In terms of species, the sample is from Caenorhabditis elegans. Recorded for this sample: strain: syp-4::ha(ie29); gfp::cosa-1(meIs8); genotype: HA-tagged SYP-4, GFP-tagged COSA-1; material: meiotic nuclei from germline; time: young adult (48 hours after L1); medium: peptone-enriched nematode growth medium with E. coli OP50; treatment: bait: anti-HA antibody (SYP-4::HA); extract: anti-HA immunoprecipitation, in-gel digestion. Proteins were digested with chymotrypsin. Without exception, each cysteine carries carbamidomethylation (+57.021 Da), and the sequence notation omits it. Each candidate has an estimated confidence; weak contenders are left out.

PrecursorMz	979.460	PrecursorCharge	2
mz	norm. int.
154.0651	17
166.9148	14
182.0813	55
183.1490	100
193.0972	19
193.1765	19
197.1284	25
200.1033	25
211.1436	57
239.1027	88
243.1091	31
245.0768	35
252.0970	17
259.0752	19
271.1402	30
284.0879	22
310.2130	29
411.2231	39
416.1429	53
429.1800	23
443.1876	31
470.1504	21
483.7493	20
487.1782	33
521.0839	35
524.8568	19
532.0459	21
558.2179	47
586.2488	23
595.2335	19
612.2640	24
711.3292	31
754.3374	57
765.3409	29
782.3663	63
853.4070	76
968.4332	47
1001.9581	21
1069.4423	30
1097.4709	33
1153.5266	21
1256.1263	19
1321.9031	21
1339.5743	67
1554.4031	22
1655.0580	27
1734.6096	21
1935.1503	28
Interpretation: AAQGDDPVVDEQNPIVAGY - near certain
PTMs: none
Elemental formula: C84H128N22O32
Monoisotopic mass: 1956.9065 Da
Explained intensity: 42%
Bond coverage: 10 of 18
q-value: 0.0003
Organism: Caenorhabditis elegans
Observed mass: 1956.905 Da
Order not shown by the fragments: A1-Q3, G4-D5, P7-V8, Q12-N13, P14-A17
Peaks accounted for: 182.0813 (y1); 239.1027 (y2); 271.1402 (b3); 310.2130 (int(PIV)); 411.2231 (int(DPVV)); 416.1429 (int(QGDD)); 443.1876 (b5); 487.1782 (int(DEQN)); 558.2179 (b6); 754.3374 (b8); 853.4070 (b9); 968.4332 (b10); 1097.4709 (b11); 1339.5743 (b13)